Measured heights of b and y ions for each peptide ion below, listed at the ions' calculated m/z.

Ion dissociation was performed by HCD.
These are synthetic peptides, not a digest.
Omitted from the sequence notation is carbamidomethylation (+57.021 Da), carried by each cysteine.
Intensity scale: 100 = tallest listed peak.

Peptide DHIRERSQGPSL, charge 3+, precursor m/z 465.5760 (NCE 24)
110.07 1 imm(H)
132.10 32 y1
219.13 1 y2
253.09 5 b2
261.64 1 b4++
316.19 3 y3
326.16 1 b5++
366.18 1 b3
373.21 1 y4
404.21 1 b6++
447.73 1 b7++
501.27 1 y5
511.76 5 b8++
515.28 2 y9++
540.27 64 b9++
571.82 9 y10++
588.80 1 b10++
632.31 100 b11++
640.35 1 y11++

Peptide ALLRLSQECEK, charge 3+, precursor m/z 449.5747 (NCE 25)
147.11 1 y1
185.13 7 b2
227.66 1 b4++
276.16 1 y2
284.20 1 b5++
327.72 1 b6++
436.19 2 y3
454.31 1 b4
525.26 6 y8++
536.28 1 b9++
565.23 3 y4
567.40 1 b5
581.80 100 y9++
638.34 18 y10++
654.43 1 b6
693.29 1 y5
780.32 1 y6
782.49 1 b7
893.40 1 y7

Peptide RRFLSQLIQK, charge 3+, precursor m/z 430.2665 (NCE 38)
147.11 11 y1
157.11 2 b2++
230.64 1 b3++
275.17 2 y2
287.18 2 b4++
313.21 1 b2
330.70 10 b5++
388.26 1 y3
394.73 100 b6++
415.26 2 y7++
451.27 36 b7++
460.28 1 b3
501.34 1 y4
507.81 7 b8++
571.84 2 b9++
573.36 1 b4
629.40 1 y5
660.39 2 b5
716.43 1 y6
788.45 10 b6
901.54 5 b7
1014.62 1 b8

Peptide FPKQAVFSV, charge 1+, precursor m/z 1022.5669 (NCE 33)
245.13 26 b2
352.19 4 y3
373.22 46 b3
501.28 65 b4
572.32 71 b5
650.35 4 y6
671.39 100 b6
778.45 17 y7
818.46 41 b7
875.50 13 y8
905.49 14 b8

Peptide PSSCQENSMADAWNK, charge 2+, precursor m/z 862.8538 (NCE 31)
147.11 26 y1
185.09 33 b2
261.16 100 y2
272.12 15 b3
432.15 21 b4
447.24 53 y3
518.27 77 y4
560.21 29 b5
633.30 43 y5
689.26 37 b6
704.34 46 y6
803.30 21 b7
835.38 30 y7
890.33 19 b8
922.41 39 y8
1021.37 7 b9
1036.45 56 y9
1092.41 14 b10
1165.49 39 y10
1207.44 44 b11
1278.47 30 b12
1293.55 24 y11
1453.58 13 y12
1464.55 5 b13
1540.62 19 y13
1627.65 6 y14

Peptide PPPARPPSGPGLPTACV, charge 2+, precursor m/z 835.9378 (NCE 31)
195.11 11 b2
278.12 20 y2
349.15 7 y3
363.20 2 b4
450.20 1 y4
519.30 16 b5
547.25 54 y5
562.81 12 b12++
611.34 4 b13++
660.34 2 y6
661.86 6 b14++
697.38 13 b15++
738.89 21 y15++
777.40 10 b16++
787.41 100 y16++
814.41 5 y8
857.46 6 b9
871.43 2 y9
1011.54 4 b11
1124.62 35 b12
1152.57 14 y12
1308.67 2 y13
1379.71 3 y14
1393.76 5 b15
1476.76 27 y15
1573.82 4 y16

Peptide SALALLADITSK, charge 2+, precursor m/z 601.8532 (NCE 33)
147.11 10 y1
159.08 31 b2
234.14 15 y2
272.16 94 b3
335.19 31 y3
343.20 65 b4
430.76 2 y8++
448.28 20 y4
456.28 23 b5
563.30 20 y5
569.37 5 b6
634.34 84 y6
747.42 100 y7
860.51 90 y8
931.55 82 y9
1044.63 14 y10

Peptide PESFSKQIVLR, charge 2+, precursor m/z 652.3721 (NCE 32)
175.12 69 y1
227.10 90 b2
288.20 16 y2
314.13 57 b3
378.76 6 y6++
387.27 19 y3
422.27 12 y7++
461.20 10 b4
495.81 15 y8++
500.36 27 y4
539.32 90 y9++
548.24 8 b5
603.85 48 y10++
628.41 62 y5
676.33 11 b6
756.51 46 y6
804.39 5 b7
843.54 89 y7
917.47 6 b8
990.61 40 y8
1016.54 5 b9
1077.64 100 y9
1129.63 5 b10
1206.68 34 y10

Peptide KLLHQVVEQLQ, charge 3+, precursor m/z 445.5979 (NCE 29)
147.08 100 y1
242.19 3 b2
260.16 14 y2
355.27 3 b3
360.23 7 b6++
409.77 14 b7++
474.29 33 b8++
492.33 3 b4
538.32 38 b9++
594.86 5 b10++
620.39 5 b5
719.46 8 b6
818.52 7 b7
947.57 10 b8
1075.63 10 b9

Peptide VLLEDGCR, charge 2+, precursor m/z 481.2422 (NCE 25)
175.12 2 y1
213.16 52 b2
326.24 5 b3
375.17 16 y6++
392.17 8 y3
431.71 9 y7++
507.20 25 y4
636.24 39 y5
749.32 100 y6
862.41 12 y7